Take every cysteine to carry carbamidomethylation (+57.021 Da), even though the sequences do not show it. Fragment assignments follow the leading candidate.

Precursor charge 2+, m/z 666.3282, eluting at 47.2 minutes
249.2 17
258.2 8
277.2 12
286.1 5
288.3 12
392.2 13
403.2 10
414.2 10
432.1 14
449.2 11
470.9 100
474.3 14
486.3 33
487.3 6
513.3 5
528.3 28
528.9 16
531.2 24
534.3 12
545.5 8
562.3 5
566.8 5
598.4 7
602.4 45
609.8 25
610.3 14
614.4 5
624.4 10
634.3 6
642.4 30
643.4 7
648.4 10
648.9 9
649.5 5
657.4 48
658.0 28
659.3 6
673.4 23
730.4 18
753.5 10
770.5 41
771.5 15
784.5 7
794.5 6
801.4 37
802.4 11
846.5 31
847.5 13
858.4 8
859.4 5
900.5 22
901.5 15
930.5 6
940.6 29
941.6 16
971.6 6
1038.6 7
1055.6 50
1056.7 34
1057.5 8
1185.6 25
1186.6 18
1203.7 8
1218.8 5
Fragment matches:
ion	m/z
y2 +LR	288.3
y3 +D	403.2
y4 +A	474.3
y5 +A	545.5
y6 +G	602.4
y7 +A	673.4
y8 +Q	801.4
y9 +V	900.5
y10 +A	971.6
y10^2+	486.3
b5	432.1
b6 +V	531.2
b7 +Q	659.3
b8 +A	730.4
b10 +GA	858.4
y5-17	528.3
y8-17	784.5
b5-18	414.2
b6-18	513.3
precursor-18^2+	657.4
y8 iso1	802.4
b10 iso1	859.4
y9 iso1	901.5
Best hit: SSDAAVQAGAADLR (confidence 0.99)
Molecular formula: C53H90N18O22 | Share of listed intensity explained: 37% | Backbone bonds with an ion: 9 of 13 | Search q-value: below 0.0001 | From protein: Serine/threonine-protein phosphatase 1 regulatory subunit 10 (AB1Y20_008818, A0AB34IUY0) | Measured neutral mass: 1330.642 Da | Residues the ladder does not order: S1-A4, L13-R14

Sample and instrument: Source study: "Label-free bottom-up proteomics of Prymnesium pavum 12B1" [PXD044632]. The sample analysed here came from Prymnesium parvum. Recorded for this sample: strain: 12B1; material: lyophilized cell pellet; extract: tryptic peptides (urea/SDS lysate). The protein sample was treated with trypsin for digestion. Mass spectrometer: Orbitrap Fusion. Fragmentation method: CID. Fragments were measured at unit resolution, so match them within 0.5 m/z.